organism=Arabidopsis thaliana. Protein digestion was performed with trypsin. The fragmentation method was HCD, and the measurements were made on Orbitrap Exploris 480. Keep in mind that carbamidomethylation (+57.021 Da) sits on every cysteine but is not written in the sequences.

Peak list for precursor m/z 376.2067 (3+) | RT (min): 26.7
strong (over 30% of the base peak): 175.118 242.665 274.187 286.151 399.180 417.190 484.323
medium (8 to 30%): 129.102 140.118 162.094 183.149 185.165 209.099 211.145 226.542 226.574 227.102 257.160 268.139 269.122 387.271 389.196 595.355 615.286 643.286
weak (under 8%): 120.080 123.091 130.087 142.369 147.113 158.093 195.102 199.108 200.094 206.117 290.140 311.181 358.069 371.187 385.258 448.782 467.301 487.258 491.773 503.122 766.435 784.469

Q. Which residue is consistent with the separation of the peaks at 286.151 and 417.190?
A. For a gap of 131.039, the match is methionine (M), with residue mass 131.040.

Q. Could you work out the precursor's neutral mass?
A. The calculation (m/z − 1.00728) × 3 returns 1125.598 Da.

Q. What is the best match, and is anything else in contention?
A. ERMPEPIVR (very high)

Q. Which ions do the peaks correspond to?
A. 158.093 (y1-NH3), 175.118 (y1), 183.149 (internal-PI-CO), 199.108 (internal-PE-CO), 200.094 (b3-H2O^2+), 209.099 (b3^2+), 211.145 (internal-PI), 227.102 (internal-PE), 242.665 (y4^2+), 257.160 (y2-NH3), 268.139 (b2-H2O), 269.122 (b2-NH3), 274.187 (y2), 286.151 (b2), 387.271 (y3), 389.196 (a3), 399.180 (b3-H2O), 417.190 (b3), 467.301 (y4-NH3), 484.323 (y4), 595.355 (y5-H2O), 615.286 (a5), 643.286 (b5)

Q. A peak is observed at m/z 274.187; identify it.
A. The signal at m/z 274.187 is annotated y2: the last 2 residues (VR), charge 1+.

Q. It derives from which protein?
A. Fumarate hydratase 1, mitochondrial (FUM1, P93033), residues 68 to 76 (other genes whose proteins hold it: 6).

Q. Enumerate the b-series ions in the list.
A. b2, b3 and b5.